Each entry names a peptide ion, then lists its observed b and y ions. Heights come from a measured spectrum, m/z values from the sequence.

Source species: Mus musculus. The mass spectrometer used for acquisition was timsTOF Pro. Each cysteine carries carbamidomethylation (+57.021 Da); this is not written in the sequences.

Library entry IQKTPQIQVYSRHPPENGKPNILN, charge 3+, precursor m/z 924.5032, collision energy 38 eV
370.245 55% <b3>
471.293 100% <b4>
596.820 85% <y11²⁺>
696.404 44% <b6>
790.439 46% <b13²⁺>
809.488 10% <b7>
838.965 35% <b14²⁺>
887.492 57% <b15²⁺>
982.011 55% <y17²⁺>
1038.553 9% <y18²⁺>
1101.593 40% <b19²⁺>
1102.582 59% <y19²⁺>

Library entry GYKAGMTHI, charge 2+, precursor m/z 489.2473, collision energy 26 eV
349.187 19% <b3>
370.208 49% <y3>
420.224 32% <b4>
477.246 25% <b5>
501.249 26% <y4>
558.270 39% <y5>
608.286 23% <b6>
629.308 100% <y6>
709.334 16% <b7>
757.403 61% <y7>
846.393 21% <b8>
920.466 9% <y8>

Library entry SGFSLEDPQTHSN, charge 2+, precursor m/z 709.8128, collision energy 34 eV
357.152 62% <y3>
379.161 60% <b4>
458.199 65% <y4>
492.245 66% <b5>
586.258 47% <y5>
621.288 70% <b6>
683.311 100% <y6>
736.315 66% <b7>
798.338 87% <y7>
927.380 56% <y8>
961.426 11% <b9>
1040.464 63% <y9>

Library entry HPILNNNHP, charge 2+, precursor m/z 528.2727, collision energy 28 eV
348.203 15% <b3>
367.172 26% <y3>
461.287 20% <b4>
481.215 49% <y4>
575.330 74% <b5>
595.258 40% <y5>
689.373 25% <b6>
708.342 81% <y6>
803.416 83% <b7>
821.426 100% <y7>
918.479 58% <y8>
940.475 26% <b8>

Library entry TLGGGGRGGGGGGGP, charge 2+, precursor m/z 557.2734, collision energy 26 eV
329.182 82% <b4>
443.225 43% <b6>
599.326 28% <b7>
656.347 32% <b8>
713.369 45% <b9>
728.343 49% <y10>
785.365 79% <y11>
827.412 61% <b11>
842.386 60% <y12>
899.408 100% <y13>
941.455 74% <b13>
998.476 42% <b14>
1012.492 30% <y14>

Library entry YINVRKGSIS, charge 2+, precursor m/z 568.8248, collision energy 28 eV
491.282 49% <y5>
646.367 50% <b5>
647.383 49% <y6>
746.452 78% <y7>
774.462 37% <b6>
831.484 24% <b7>
860.495 100% <y8>
918.516 54% <b8>
973.579 53% <y9>